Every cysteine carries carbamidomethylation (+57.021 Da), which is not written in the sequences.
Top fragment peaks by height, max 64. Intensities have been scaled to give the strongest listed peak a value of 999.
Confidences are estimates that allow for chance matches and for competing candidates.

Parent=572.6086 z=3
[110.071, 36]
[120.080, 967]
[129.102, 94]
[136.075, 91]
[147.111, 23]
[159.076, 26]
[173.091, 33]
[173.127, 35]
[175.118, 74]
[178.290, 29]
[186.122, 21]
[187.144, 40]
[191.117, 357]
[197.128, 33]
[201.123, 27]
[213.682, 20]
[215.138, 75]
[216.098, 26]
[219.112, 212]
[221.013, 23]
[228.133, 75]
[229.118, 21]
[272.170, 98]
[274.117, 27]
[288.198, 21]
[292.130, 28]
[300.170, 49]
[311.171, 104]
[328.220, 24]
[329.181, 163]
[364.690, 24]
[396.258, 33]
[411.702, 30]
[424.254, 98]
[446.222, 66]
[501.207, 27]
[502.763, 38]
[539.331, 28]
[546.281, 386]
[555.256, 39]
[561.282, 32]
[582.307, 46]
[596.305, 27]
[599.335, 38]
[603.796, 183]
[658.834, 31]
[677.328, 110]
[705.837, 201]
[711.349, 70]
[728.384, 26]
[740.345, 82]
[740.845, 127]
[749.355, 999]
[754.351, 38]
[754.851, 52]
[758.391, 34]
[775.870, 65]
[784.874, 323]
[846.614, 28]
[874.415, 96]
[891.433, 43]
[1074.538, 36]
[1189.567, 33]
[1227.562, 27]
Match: FASGFDSLYENGRPR [99%]
Mods: none | Calculated mass: 1714.8063 Da | Mass error: -1.4 ppm | Cleavages seen: 12 of 14 | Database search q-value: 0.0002 | Residues whose order the peaks leave open: N11-R13
Peak assignments: 749.36: y13++, 120.08: Imm-F, 546.28: y9++, 191.12: a2+, 784.87: y14++, 219.11: b2+, 705.84: y12++, 603.80: y10++, 740.85: y13-NH3++, 677.33: y11++, 272.17: y2+, 874.42: y7-NH3+, 136.08: Imm-Y, 740.35: y13-H2O++, 175.12: y1+, 711.35: y6-NH3+, 446.22: y7++, 775.87: y14-H2O++, 300.17: y5++, 582.31: y5-NH3+, 891.43: y7+, 599.34: y5+, 502.76: y8++, 1074.54: y9-NH3+, 173.13: int(SL-CO), 1189.57: y10-NH3+, 292.13: int(SGF), 201.12: int(SL), 274.12: int(SGF-H2O), 216.10: int(ASG), 728.38: y6+, 159.08: int(AS), 364.69: y6++

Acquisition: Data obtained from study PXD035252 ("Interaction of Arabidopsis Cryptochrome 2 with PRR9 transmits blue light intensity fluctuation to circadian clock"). The sample was obtained from Arabidopsis thaliana. The study asks how blue light intensity reaches the Arabidopsis circadian clock, showing that CRY2 binds the clock protein PRR9 and limits its phosphorylation. Immunoprecipitation-mass spectrometry of PRR9-GFP from blue-light-exposed transgenic seedlings, in biological replicates, was used to map in vivo PRR9 phosphorylation sites. Proteins were proteolysed with trypsin. Which instrument and fragmentation? Orbitrap Fusion Lumos and HCD.